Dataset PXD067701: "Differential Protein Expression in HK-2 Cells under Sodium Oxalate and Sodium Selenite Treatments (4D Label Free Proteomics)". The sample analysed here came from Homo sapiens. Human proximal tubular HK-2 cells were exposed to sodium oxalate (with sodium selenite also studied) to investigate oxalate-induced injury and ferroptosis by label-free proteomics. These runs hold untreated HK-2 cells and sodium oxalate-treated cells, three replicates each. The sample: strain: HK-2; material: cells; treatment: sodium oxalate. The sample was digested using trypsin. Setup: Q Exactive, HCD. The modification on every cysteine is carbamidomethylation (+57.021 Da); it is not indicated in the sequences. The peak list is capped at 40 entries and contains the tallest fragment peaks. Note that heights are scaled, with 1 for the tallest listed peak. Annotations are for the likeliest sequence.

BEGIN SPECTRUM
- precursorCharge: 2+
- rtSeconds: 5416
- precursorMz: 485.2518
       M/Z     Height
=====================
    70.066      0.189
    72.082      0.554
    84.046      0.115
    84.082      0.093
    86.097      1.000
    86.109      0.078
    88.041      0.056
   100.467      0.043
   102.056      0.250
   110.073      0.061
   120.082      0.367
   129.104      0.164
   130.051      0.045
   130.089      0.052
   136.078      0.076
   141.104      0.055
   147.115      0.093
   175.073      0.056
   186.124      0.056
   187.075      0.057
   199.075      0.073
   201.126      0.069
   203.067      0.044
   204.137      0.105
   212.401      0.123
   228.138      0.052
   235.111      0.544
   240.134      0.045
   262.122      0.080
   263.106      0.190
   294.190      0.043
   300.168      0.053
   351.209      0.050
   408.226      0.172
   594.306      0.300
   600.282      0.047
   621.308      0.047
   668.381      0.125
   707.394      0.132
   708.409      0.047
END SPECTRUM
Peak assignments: 147.115 y1 +K; 204.137 y2 +G; 351.209 y3 +F; 408.226 y4 +G; 594.306 y5 +W; 707.394 y6 +I; 263.106 b2 +DF; 129.104 y1-H2O; 130.089 y1-NH3; 186.124 y2-H2O; 88.041 a1; 235.111 a2; 262.122 int. GFG; 84.082 Imm-K-NH3; 86.097 Imm-L/I; 120.082 Imm-F
Putative peptide: DFIWGFGK, 99%
Chemical formula: C49H64N10O11
Theoretical neutral mass: 968.4756 Da
Share of listed intensity explained: 60%
Observed mass: 968.489 Da
Specificity: one end was not made by the enzyme